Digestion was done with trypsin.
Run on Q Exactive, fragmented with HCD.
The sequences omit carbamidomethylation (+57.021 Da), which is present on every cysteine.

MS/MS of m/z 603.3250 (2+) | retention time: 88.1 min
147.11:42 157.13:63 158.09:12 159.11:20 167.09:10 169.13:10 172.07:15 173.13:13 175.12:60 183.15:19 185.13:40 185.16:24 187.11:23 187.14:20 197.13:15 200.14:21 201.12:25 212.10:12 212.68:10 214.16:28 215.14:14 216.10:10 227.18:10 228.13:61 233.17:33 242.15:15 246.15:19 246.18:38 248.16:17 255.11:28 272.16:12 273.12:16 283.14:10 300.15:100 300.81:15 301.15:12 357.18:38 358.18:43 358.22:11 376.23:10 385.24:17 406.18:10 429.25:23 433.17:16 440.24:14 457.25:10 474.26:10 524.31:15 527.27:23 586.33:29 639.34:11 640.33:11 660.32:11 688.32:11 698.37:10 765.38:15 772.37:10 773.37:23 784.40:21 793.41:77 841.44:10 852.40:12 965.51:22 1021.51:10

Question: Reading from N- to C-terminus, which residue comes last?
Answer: K, lysine.

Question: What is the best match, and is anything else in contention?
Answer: LADLPGN[Deamidated]YITK
Confidence: high

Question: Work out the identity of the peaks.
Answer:
147.11 y(1)
157.13 a(2)
185.13 b(2)
248.16 y(2)
272.16 a(3)
300.15 b(3)
433.17 int(PGN[Deamidated]Y)
524.31 y(4)
639.34 y(5)
793.41 y(7)